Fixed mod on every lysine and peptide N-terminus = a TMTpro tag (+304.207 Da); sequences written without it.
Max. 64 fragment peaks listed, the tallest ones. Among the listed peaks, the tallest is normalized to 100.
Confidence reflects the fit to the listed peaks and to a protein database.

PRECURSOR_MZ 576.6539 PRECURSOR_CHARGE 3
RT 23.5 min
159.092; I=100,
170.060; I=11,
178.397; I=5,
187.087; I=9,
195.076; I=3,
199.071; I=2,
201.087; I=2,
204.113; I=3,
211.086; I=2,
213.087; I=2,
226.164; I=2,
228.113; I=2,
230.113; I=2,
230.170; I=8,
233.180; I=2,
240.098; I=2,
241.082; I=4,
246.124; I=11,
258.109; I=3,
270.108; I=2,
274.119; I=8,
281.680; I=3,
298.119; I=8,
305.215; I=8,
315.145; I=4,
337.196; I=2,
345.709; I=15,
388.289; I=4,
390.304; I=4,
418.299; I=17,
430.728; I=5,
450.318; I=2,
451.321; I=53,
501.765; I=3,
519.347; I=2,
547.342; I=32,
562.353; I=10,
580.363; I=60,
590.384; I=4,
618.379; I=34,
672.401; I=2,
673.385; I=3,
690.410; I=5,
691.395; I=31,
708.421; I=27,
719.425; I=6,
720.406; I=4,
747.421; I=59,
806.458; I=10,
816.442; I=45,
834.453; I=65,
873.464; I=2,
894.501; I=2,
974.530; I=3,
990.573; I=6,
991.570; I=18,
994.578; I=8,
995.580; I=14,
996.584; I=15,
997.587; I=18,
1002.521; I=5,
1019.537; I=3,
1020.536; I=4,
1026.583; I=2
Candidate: LEAESWQEK, 99%
Calculated monoisotopic mass: 1726.9387 Da; Bond coverage: 8 of 8; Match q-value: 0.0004; Protein: Tropomyosin-1 (TPM1, P17536); Position in protein: 13-21; Neutral mass: 1726.940 Da
Peak assignments: 159.092 = imm. W, 834.453 = b5, 580.363 = y2, 747.421 = b4, 451.321 = y1, 816.442 = b5-H2O, 618.379 = b3, 547.342 = b2, 691.395 = y3-NH3, 708.421 = y3, 418.299 = b1, 345.709 = y3-H2O²⁺, 246.124 = int(SW-CO), 562.353 = y2-H2O, 806.458 = a5, 274.119 = int(SW), 305.215 = whole tag, 719.425 = a4, 1002.521 = b6-H2O, 690.410 = y3-H2O, 315.145 = int(WQ), 1020.536 = b6, 390.304 = a1, 590.384 = a3, 258.109 = int(QE), 281.680 = y2-H2O²⁺, 519.347 = a2, 894.501 = y4, 201.087 = int(EA), 230.113 = int(QE-CO), 226.164 = y1²⁺, 240.098 = int(QE-H2O)

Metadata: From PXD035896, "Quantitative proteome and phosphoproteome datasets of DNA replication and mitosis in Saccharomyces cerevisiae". The material is from Saccharomyces cerevisiae. Recorded for this sample: strain: W303; material: cells; genotype: wild type; medium: YEPD (yeast extract, peptone, glucose); method: TMT isobaric labelling. Digest: trypsin. The fragmentation method was HCD.